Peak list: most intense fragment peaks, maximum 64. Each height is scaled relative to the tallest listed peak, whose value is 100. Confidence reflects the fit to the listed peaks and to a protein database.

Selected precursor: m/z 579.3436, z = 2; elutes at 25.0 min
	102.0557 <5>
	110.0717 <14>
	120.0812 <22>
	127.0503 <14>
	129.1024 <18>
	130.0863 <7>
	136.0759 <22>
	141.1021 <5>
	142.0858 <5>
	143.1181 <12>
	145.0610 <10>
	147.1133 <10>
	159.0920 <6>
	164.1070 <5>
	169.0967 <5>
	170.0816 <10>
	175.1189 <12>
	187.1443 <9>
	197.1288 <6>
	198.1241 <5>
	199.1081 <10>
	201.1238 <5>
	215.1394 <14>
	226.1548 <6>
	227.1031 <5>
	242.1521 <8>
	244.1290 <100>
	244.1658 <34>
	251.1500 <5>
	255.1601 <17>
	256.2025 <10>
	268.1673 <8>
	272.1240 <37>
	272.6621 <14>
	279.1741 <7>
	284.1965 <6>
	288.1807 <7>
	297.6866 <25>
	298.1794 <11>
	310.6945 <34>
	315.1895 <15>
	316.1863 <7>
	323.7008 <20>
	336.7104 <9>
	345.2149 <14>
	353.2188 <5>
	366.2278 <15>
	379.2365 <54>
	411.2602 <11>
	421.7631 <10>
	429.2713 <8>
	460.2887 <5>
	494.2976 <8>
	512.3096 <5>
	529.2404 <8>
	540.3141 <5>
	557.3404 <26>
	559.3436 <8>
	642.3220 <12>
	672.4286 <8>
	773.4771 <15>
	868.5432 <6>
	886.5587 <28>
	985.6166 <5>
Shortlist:
#1 (+57.02)-DVLTITLTPK [tentative, 60%]
#2 D(+57.02)VLTITLTPK [speculative, 25%]
#3 other [speculative, 15%]
Precursor neutral mass: 1156.673 Da
Peak labels for the first candidate:
	102.0557 <5> <n/a>
	110.0717 <14> <n/a>
	120.0812 <22> <n/a>
	127.0503 <14> <n/a>
	129.1024 <18> <y1-H2O>
	130.0863 <7> <y1-NH3>
	136.0759 <22> <n/a>
	141.1021 <5> <n/a>
	142.0858 <5> <n/a>
	143.1181 <12> <n/a>
	145.0610 <10> <a1>
	147.1133 <10> <y1>
	159.0920 <6> <n/a>
	164.1070 <5> <n/a>
	169.0967 <5> <n/a>
	170.0816 <10> <n/a>
	175.1189 <12> <n/a>
	187.1443 <9> <n/a>
	197.1288 <6> <n/a>
	198.1241 <5> <n/a>
	199.1081 <10> <n/a>
	201.1238 <5> <n/a>
	215.1394 <14> <n/a>
	226.1548 <6> <y2-H2O>
	227.1031 <5> <n/a>
	242.1521 <8> <n/a>
	244.1290 <100> <a2>
	244.1658 <34> <y2>
	251.1500 <5> <n/a>
	255.1601 <17> <n/a>
	256.2025 <10> <n/a>
	268.1673 <8> <n/a>
	272.1240 <37> <b2>
	272.6621 <14> <n/a>
	279.1741 <7> <n/a>
	284.1965 <6> <n/a>
	288.1807 <7> <n/a>
	297.6866 <25> <n/a>
	298.1794 <11> <n/a>
	310.6945 <34> <n/a>
	315.1895 <15> <n/a>
	316.1863 <7> <int. TIT>
	323.7008 <20> <n/a>
	336.7104 <9> <n/a>
	345.2149 <14> <y3>
	353.2188 <5> <n/a>
	366.2278 <15> <n/a>
	379.2365 <54> <n/a>
	411.2602 <11> <n/a>
	421.7631 <10> <n/a>
	429.2713 <8> <int. LTIT>
	460.2887 <5> <n/a>
	494.2976 <8> <n/a>
	512.3096 <5> <n/a>
	529.2404 <8> <n/a>
	540.3141 <5> <n/a>
	557.3404 <26> <n/a>
	559.3436 <8> <y5>
	642.3220 <12> <n/a>
	672.4286 <8> <y6>
	773.4771 <15> <y7>
	868.5432 <6> <y8-H2O>
	886.5587 <28> <y8>
	985.6166 <5> <y9>

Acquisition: Digestion was done with trypsin. Note that the data were acquired on Q Exactive HF with HCD fragmentation.